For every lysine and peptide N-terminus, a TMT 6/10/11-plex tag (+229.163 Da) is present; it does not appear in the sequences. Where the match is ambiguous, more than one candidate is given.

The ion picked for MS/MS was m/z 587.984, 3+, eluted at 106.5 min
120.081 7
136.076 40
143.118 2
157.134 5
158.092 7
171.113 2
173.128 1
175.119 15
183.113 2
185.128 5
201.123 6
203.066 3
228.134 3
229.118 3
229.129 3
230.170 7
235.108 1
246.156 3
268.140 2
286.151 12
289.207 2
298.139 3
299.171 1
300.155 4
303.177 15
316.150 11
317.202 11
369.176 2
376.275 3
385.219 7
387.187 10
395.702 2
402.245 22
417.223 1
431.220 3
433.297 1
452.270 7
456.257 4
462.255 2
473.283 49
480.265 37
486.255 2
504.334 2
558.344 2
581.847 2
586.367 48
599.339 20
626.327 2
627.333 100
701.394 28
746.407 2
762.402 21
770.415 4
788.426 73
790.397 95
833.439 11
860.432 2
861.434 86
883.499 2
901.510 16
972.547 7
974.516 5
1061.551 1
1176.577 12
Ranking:
- SYFYAISDIAVGAR - 99%
Modifications: only the fixed ones
Share of listed intensity explained: 97%
Bonds covered: 13 of 13
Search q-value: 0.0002
From protein: Laminin subunit gamma-1 (LanB2, P15215)
Position in protein: 285-298
Species: Drosophila melanogaster
Fragment assignments:
* 175.119 = y1
* 246.156 = y2
* 303.177 = y3
* 402.245 = y4
* 473.283 = y5
* 586.367 = y6
* 701.394 = y7
* 788.426 = y8
* 901.510 = y9
* 972.547 = y10
* 317.202 = b1
* 480.265 = b2
* 627.333 = b3
* 790.397 = b4
* 861.434 = b5
* 974.516 = b6
* 1061.551 = b7
* 1176.577 = b8
* 158.092 = y1-NH3
* 229.129 = y2-NH3
* 286.151 = y3-NH3
* 385.219 = y4-NH3
* 456.257 = y5-NH3
* 770.415 = y8-H2O
* 883.499 = y9-H2O
* 462.255 = b2-H2O
* 289.207 = a1
* 452.270 = a2
* 599.339 = a3
* 762.402 = a4
* 833.439 = a5
* 143.118 = internal AV-CO
* 157.134 = internal AI-CO
* 171.113 = internal AV
* 173.128 = internal IS-CO
* 183.113 = internal IS-H2O
* 185.128 = internal AI
* 201.123 = internal IS
* 203.066 = internal SD
* 228.134 = internal AVG
* 229.118 = internal DI
* 235.108 = internal YA
* 298.139 = internal ISD-H2O
* 299.171 = internal AVGA
* 300.155 = internal DIA
* 316.150 = internal ISD
* 387.187 = internal AISD
* 120.081 = imm(F)
* 136.076 = imm(Y)
* 230.170 = tag ion

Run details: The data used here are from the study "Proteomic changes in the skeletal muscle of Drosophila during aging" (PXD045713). Sampled organism(s): Drosophila melanogaster. Sample conditions: run type: fraction series; strain: w1118; material: thorax (skeletal muscle), male; mixed conditions: age 1 week and 8 weeks; fraction: 8. Proteins were proteolysed with trypsin. The fragmentation method was HCD, and the measurements were made on Orbitrap Fusion.